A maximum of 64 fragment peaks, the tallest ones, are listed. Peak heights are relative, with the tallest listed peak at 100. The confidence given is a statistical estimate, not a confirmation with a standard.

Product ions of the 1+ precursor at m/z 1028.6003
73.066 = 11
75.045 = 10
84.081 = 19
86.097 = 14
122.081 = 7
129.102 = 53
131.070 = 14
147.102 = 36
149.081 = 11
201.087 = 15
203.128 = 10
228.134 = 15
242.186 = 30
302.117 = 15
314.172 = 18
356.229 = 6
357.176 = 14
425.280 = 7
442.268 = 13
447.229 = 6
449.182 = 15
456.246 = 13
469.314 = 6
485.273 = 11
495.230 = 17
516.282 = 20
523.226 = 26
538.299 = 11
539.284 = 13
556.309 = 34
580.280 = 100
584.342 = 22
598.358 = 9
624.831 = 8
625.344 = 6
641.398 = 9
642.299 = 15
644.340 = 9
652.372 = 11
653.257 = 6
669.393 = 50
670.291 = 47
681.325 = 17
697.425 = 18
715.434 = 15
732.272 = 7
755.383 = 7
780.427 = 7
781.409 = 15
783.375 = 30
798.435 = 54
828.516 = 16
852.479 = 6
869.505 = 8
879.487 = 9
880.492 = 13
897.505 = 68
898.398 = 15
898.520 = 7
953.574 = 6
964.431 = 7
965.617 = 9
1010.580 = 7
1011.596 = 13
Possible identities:
  AELKNLEVL, probability 0.99
Modified residues: none; Theoretical neutral mass: 1027.5914 Da; Precursor mass error: +1.6 ppm; Intensity explained: 42%; Bond coverage: 7 of 8; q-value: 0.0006; Source protein: Ras suppressor protein 1 (RSU1, Q15404); Position in protein: 60-68; Residues whose order the peaks leave open: A1-E2
Peak assignments:
y6	715.434
y7	828.516
b2	201.087
b3	314.172
b4	442.268
b5	556.309
b6	669.393
b7	798.435
b8	897.505
y6-H2O	697.425
b5-H2O	538.299
b5-NH3	539.284
b6-NH3	652.372
b7-H2O	780.427
b7-NH3	781.409
b8-H2O	879.487
a6	641.398
a8	869.505
p-H2O	1010.580
int(LKN)	356.229
int(NLE)	357.176
int(NLEV)	456.246
int(LKNL)	469.314
int(ELKN)	485.273
imm. K-NH3	84.081
imm. L/I	86.097
Looks chimeric with: AEANHFIDL (1+, m/z 1029.50): b5 523.226, y5 644.340, b6 670.291, b7 783.375

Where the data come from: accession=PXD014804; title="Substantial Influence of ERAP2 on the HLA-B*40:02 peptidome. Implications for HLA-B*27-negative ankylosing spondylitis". Derived from Homo sapiens. Conditions of this sample: strain: HMy2.C1R transfected with HLA-B*40:02; material: B lymphoblastoid cells; extract: HLA class I-bound peptides (W6/32 immunoaffinity, acid elution). There was no protease digestion in this experiment. Instrument: Q Exactive, HCD.